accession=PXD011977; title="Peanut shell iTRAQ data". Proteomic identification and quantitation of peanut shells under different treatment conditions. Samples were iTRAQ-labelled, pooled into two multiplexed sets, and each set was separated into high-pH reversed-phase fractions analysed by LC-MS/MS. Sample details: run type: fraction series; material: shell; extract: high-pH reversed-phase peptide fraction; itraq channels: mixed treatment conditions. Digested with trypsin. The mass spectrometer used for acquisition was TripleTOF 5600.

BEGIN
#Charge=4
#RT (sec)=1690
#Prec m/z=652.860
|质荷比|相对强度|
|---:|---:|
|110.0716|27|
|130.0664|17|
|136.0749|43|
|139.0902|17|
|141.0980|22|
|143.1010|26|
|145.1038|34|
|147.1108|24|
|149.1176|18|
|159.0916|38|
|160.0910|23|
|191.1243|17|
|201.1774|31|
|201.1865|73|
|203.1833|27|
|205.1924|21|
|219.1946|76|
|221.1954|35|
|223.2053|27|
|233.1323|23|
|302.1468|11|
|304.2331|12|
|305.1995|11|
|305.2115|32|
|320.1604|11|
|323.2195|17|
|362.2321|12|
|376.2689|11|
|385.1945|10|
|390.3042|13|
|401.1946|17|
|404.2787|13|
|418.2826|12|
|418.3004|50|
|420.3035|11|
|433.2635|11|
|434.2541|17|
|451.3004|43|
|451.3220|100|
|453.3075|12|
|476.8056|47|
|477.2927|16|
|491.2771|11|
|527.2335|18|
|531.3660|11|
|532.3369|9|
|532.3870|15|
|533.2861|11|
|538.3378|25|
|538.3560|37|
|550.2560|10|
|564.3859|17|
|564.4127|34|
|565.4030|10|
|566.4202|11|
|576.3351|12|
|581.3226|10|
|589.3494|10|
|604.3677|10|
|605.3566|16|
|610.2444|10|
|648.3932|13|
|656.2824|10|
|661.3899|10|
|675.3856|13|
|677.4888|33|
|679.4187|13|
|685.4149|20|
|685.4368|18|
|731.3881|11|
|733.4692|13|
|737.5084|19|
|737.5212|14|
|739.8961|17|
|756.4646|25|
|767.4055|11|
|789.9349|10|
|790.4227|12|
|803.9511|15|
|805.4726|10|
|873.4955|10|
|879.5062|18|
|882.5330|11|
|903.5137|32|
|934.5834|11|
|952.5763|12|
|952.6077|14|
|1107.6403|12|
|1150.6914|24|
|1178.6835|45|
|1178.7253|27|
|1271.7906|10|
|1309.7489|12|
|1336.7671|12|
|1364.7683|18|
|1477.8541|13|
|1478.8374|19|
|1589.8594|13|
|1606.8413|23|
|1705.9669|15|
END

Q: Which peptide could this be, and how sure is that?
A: [iTRAQ8plex]-K[iTRAQ8plex]TNPEWNQVFAFSK[iTRAQ8plex] (firm)

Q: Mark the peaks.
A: y_1 +K[iTRAQ8plex] = 451.3220, y_2 +S = 538.3560, y_3 +F = 685.4149, y_4 +A = 756.4646, y_5 +F = 903.5137, b_1 +[iTRAQ8plex]-K[iTRAQ8plex] = 737.5084, b_3 +TN = 952.6077, b_3^2 = 476.8056, b_5 +PE = 1178.6835, b_6 +W = 1364.7683, b_7 +N = 1478.8374, b_8^2 +Q = 803.9511, b_9 +V = 1705.9669, b_3-18 = 934.5834, b_7-17^2 = 731.3881, b_8-17 = 1589.8594, W immonium = 159.0916, whole tag = 305.2115

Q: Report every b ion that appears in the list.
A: b1, b3, b5, b6, b7, b8 and b9.

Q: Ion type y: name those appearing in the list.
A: y1, y2, y3, y4 and y5.